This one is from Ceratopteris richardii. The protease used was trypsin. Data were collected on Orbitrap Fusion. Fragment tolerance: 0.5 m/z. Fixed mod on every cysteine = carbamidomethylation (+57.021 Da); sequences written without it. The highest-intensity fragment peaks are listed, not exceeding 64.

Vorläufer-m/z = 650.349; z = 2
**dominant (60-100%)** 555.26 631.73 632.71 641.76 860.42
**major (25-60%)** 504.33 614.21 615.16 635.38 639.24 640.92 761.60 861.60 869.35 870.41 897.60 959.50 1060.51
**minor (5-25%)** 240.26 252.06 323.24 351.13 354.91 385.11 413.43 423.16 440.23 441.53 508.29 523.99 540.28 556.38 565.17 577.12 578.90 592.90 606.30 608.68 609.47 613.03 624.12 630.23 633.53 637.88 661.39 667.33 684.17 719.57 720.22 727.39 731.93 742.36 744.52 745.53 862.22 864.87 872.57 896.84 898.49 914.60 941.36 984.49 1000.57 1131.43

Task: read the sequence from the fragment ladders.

Precursor at m/z 650.349 and 2+, hence neutral mass 1298.683 Da.

y series | from C-terminus | start H2O + H+ (19.018):
y? 504.33: +485.31 = residues left unassigned
y? 761.60: +257.27 = a gap (could be A + W, or C(+57.02) + P, or E + K/Q, or R + T, in either order)
y? 860.42: +98.82 = V
y? 959.50: +99.08 = V
y? 1060.51: +101.01 = T
The gap from the last y ion to the whole peptide (MH+) is 239.18, which corresponds to residues left unassigned

b ladder, read from the N-terminal end, beginning with a proton (1.007):
b? 240.26: +239.25 = residues left unassigned
b? 440.23: +199.97 = a gap (could be A + E, or L/I + S, or T + V, in either order)
b? 667.33: +227.10 = a gap (could be A + R, or K/Q + V, or L/I + N, in either order)
b? 897.60: +230.27 = a gap (could be D + D, or E + T, or M + V, in either order)
Step from the last b ion to MH+ less water: 384.08 = residues left unassigned

b 667.33 plus y 761.60 differs from the neutral mass plus two protons by 128.23 = K/Q
b 667.33 plus y 504.33 differs from the neutral mass plus two protons by 129.04 = E
b 897.60 plus y 504.33 differs from the neutral mass plus two protons by 101.23 = T

From these steps alone: (239.25 Da)TVV(K/Q)ET(384.08 Da).

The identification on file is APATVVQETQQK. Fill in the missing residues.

APA accounts for the 239.25 gap (calc. 239.127).
QQK accounts for the 384.08 gap (calc. 384.212).
Whole peptide: calculated 1298.683 Da, measured 1298.683.

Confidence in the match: confident, 99%
Peak labels:
| m/z | ion |
|---|---|
| 504.33 | y4 |
| 761.60 | y6 |
| 860.42 | y7 |
| 959.50 | y8 |
| 1060.51 | y9 |
| 615.16 | y11++ |
| 240.26 | b3 |
| 440.23 | b5 |
| 667.33 | b7 |
| 897.60 | b9 |
| 323.24 | b4-H2O |
| 641.76 | precursor-H2O++ |
| 861.60 | y7 iso1 |
| 898.49 | b9 iso1 |